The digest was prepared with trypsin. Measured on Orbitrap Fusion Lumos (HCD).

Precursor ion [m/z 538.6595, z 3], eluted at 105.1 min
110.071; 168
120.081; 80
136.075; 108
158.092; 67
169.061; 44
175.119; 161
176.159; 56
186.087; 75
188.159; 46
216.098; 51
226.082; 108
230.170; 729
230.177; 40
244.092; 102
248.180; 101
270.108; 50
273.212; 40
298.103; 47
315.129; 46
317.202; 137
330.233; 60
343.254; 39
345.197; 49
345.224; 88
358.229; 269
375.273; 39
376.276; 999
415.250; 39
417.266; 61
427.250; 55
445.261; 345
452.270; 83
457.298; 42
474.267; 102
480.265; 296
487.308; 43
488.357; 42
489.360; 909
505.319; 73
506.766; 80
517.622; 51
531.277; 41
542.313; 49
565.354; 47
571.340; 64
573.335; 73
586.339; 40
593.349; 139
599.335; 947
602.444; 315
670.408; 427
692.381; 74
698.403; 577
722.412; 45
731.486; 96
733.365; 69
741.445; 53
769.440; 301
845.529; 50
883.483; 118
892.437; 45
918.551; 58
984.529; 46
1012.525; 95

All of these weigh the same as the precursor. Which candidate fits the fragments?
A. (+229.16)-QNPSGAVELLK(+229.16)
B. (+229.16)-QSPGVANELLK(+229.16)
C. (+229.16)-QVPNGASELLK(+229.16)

Option B. Ion matches (b and y): 7 for A, 13 for B and 8 for C.

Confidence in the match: almost certain
Fragment matches:
376.276 y1
489.360 y2
602.444 y3
731.486 y4
845.529 y5
358.229 b1
445.261 b2
542.313 b3
599.335 b4
698.403 b5
769.440 b6
883.483 b7
1012.525 b8
427.250 b2-H2O
330.233 a1
417.266 a2
571.340 a4
670.408 a5
741.445 a6
984.529 a8
158.092 internal AN-CO
186.087 internal AN
216.098 internal NE-CO
226.082 internal NE-H2O
244.092 internal NE
315.129 internal ANE
230.170 intact tag
Looks chimeric with: (+229.16)-SYLQGTC(+57.02)VEGLR, charge 3, m/z 537.95; its peaks: y1 175.119, y3 345.224, y4 474.267, b2 480.265, y5 573.335, b3 593.349, y6 733.365